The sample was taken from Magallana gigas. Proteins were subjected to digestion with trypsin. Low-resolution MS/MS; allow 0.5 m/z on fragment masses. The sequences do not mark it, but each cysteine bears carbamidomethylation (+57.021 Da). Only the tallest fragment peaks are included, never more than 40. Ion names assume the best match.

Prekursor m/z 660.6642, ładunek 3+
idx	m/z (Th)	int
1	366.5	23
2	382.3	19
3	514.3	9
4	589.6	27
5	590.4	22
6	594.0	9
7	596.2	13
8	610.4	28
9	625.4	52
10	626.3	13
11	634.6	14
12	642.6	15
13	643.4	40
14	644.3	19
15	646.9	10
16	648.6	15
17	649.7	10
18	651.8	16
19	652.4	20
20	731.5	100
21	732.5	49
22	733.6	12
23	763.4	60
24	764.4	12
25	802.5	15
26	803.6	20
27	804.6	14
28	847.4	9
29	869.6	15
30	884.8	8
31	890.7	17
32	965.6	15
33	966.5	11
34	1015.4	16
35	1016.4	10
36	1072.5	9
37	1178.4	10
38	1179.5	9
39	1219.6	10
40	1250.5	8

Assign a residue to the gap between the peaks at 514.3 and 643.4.
The distance between the peaks is 129.1, which fits the residue mass of glutamate (E), 129.0.

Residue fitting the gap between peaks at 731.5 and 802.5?
That is a gap of 71.0, so it matches alanine (A) (residue mass 71.0).

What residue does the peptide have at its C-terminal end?
That is lysine (K).

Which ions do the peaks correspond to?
{"y6": 731.5, "y6^2": 366.5, "y7": 802.5, "y8": 965.6, "y15^2": 869.6, "b5": 514.3, "b6": 643.4, "b9": 1015.4, "b10": 1178.4, "b10^2": 589.6, "b11^2": 625.4, "b6+i": 644.3, "y6+i": 732.5, "y8+i": 966.5, "b9+i": 1016.4, "b10+i": 1179.5}

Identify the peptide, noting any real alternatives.
IEEAAEGWEYAPLFNLK
Confidence: almost certain, 99%